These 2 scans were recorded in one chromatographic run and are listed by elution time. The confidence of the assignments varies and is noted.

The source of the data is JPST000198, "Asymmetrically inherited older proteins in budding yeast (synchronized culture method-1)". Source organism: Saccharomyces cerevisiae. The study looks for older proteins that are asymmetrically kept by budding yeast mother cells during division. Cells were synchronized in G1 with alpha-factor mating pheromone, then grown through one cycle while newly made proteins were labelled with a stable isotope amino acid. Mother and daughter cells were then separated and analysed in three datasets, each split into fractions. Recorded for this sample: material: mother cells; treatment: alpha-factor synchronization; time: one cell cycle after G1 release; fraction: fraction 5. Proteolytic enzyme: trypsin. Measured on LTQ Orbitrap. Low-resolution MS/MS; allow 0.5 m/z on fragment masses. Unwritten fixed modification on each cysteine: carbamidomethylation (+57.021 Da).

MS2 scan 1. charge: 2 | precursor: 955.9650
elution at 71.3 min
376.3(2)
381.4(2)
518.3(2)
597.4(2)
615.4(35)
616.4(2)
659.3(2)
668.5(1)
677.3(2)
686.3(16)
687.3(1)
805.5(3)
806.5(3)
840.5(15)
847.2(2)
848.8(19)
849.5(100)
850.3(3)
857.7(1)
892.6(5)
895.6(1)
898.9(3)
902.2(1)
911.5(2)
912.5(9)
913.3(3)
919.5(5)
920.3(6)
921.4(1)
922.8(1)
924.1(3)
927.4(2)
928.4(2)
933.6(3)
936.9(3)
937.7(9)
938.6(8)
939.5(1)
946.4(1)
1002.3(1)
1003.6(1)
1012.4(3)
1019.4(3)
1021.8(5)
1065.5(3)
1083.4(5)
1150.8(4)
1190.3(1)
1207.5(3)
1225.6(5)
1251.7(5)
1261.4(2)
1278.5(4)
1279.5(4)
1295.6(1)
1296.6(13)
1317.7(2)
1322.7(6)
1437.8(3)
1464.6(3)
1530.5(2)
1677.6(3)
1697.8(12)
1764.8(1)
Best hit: no confident match
Neutral mass: 1909.915 Da

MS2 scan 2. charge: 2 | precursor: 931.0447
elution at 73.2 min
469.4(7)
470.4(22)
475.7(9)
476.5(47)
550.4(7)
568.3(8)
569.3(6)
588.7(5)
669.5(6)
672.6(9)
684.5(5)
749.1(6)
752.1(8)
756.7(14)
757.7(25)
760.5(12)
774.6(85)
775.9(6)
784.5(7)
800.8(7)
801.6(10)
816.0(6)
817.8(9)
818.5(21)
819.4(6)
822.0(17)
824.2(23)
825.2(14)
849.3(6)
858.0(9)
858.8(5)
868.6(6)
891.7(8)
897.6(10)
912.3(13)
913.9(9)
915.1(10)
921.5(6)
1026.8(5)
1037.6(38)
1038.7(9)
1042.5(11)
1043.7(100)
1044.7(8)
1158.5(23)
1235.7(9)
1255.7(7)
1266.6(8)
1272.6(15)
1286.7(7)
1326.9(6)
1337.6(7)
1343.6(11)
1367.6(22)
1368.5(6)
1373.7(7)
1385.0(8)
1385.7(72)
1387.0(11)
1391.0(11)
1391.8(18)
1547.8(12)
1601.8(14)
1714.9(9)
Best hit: none found
Neutral mass: 1860.075 Da